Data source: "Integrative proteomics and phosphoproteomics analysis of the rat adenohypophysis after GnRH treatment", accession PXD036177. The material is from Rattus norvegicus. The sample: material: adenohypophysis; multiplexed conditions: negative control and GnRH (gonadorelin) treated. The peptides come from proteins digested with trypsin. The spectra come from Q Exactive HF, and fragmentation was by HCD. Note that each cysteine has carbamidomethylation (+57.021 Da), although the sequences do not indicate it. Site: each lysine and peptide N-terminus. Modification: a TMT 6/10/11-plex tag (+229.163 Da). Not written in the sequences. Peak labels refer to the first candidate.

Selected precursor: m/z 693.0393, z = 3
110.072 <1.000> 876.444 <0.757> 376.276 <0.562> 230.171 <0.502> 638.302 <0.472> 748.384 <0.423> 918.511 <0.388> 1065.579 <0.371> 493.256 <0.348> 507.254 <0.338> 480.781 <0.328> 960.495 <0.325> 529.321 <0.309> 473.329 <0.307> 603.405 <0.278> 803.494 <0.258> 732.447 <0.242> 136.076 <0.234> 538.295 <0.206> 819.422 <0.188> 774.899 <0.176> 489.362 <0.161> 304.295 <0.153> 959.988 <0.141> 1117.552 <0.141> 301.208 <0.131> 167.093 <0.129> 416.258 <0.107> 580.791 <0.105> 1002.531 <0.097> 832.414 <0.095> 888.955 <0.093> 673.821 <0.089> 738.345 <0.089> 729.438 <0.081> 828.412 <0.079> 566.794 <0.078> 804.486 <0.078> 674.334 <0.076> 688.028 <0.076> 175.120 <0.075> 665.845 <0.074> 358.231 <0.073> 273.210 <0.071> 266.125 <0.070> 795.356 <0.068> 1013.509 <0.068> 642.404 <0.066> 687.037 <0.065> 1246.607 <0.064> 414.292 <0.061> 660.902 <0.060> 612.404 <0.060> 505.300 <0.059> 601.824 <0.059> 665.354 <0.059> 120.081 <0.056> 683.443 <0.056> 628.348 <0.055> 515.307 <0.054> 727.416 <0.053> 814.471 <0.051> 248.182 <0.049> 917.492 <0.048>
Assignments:
376.276	y1 +K
473.329	y2 +P
416.258	y5^2 +MAR
480.781	y6^2 +E
538.295	y7^2 +D
774.899	y12^2
832.414	y13^2 +D
888.955	y14^2 +L
301.208	b1 +A
414.292	b2 +L
529.321	b3 +D
642.404	b4 +I
729.438	b5 +S
1002.531	b8 +ASD
1117.552	b9 +D
1246.607	b10 +E
612.404	y3-NH3
683.443	y4-NH3
273.210	a1
687.037	precursor-H2O^3
230.171	intact tag
Plausible peptides:
1. ALDISASDDEMARPK (confidence 99%)
Modified residues: only the fixed ones; Elemental formula: C82[13C]8H151N21[15N]2O30S; Monoisotopic mass: 2076.0927 Da; Mass error: +1.6 ppm; Explained intensity: 31%; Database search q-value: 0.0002; Protein: Acylamino-acid-releasing enzyme (Apeh, P13676); Protein's organism: Rattus norvegicus
Another precursor seems to contribute: QFQDAGHFDAENIK, charge 3, m/z 693.36; its peaks: y2 489.362, b2 505.300, y3 603.405, y4 732.447, b4 748.384, b5 819.422, b6 876.444, y6 918.511, b7 1013.509, y7 1065.579